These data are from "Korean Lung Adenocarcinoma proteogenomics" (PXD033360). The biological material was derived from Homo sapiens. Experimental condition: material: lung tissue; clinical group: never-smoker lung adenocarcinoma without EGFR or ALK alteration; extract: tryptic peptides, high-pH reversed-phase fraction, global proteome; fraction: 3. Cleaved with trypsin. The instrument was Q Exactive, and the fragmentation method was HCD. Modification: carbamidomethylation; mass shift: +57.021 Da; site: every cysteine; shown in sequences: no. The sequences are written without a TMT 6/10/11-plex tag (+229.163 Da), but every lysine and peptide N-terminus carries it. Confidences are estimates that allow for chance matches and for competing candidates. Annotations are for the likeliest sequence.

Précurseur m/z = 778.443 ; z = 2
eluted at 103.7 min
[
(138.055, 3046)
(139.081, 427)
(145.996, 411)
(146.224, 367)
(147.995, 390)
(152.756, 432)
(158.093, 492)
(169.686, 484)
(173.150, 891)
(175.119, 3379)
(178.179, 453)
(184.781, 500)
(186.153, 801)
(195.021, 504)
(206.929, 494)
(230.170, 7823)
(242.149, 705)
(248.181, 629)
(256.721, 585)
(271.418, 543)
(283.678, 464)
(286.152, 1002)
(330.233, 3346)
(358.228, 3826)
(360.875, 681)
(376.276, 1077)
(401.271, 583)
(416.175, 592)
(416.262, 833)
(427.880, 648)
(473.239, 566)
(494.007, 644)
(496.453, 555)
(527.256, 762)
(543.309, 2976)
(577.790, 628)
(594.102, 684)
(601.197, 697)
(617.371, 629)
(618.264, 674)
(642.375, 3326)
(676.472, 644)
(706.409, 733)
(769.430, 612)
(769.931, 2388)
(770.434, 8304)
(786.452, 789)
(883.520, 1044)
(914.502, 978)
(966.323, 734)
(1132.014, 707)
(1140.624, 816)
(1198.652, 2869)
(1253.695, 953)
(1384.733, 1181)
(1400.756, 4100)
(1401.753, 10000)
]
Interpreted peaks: 158.093 = y1-17, 175.119 = y1, 230.170 = cleaved tag, 242.149 = QI internal, 286.152 = y2-17, 330.233 = a1, 358.228 = b1, 401.271 = a2, 416.262 = y3, 543.309 = b3, 642.375 = b4, 769.430 = parent-18^2+, 769.931 = parent-17^2+, 770.434 = b5, 786.452 = y6, 883.520 = b6, 914.502 = y7, 1140.624 = b8, 1198.652 = y10, 1253.695 = b9
ID: QANVQIQEIQR
Certainty: 99%
Alternative assignments: none close
Mods: only the fixed ones
Formula: C63[13C]4H115N20[15N]O21
Bond coverage: 8 of 10
Source protein: LINE-1 retrotransposable element ORF1 protein (L1RE1, Q9UN81)
Protein's organism: Homo sapiens
Precursor neutral mass: 1554.871 Da